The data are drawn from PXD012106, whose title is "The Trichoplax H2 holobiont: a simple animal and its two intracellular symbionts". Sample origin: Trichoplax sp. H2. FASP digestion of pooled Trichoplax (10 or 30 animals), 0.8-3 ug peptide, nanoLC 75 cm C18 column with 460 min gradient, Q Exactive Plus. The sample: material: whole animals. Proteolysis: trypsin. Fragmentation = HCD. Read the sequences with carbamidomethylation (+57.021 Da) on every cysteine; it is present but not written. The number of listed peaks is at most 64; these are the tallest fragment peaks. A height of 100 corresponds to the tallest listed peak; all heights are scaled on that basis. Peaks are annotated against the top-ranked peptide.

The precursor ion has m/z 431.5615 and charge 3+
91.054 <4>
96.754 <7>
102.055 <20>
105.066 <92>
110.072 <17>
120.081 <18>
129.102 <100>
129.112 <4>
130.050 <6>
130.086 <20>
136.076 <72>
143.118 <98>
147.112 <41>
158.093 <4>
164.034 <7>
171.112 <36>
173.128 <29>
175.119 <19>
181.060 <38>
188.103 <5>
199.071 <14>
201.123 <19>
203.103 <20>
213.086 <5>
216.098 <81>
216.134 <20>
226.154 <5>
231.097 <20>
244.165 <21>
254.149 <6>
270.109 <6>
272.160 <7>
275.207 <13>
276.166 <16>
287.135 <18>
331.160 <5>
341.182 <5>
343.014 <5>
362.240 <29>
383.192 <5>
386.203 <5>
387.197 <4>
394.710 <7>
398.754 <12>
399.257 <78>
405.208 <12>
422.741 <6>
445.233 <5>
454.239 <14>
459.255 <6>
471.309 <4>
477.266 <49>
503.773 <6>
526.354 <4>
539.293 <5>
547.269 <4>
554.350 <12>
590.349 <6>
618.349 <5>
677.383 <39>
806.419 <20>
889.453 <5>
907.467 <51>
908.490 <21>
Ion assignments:
m/z 102.055: immonium E
m/z 129.102: y1-H2O
m/z 130.086: y1-NH3
m/z 147.112: y1
m/z 188.103: a2
m/z 199.071: b2-NH3
m/z 216.098: b2
m/z 254.149: internal AVT-H2O
m/z 270.109: b3-NH3
m/z 272.160: internal AVT
m/z 275.207: y2
m/z 287.135: b3
m/z 331.160: internal DSK
m/z 362.240: y3
m/z 386.203: b4
m/z 394.710: y7-H2O++
m/z 445.233: y8-H2O++
m/z 454.239: y8++
m/z 459.255: y4-H2O
m/z 477.266: y4
m/z 503.773: y9++
m/z 539.293: y10++
m/z 590.349: y5
m/z 677.383: y6
m/z 806.419: y7
m/z 889.453: y8-H2O
m/z 907.467: y8
Proposed peptide: SQAVTESIDSKK
How sure: 0.99
Modified residues: none
Calculated mass: 1291.6620 Da
Matched intensity: 43%
Cleavages seen: 10 of 11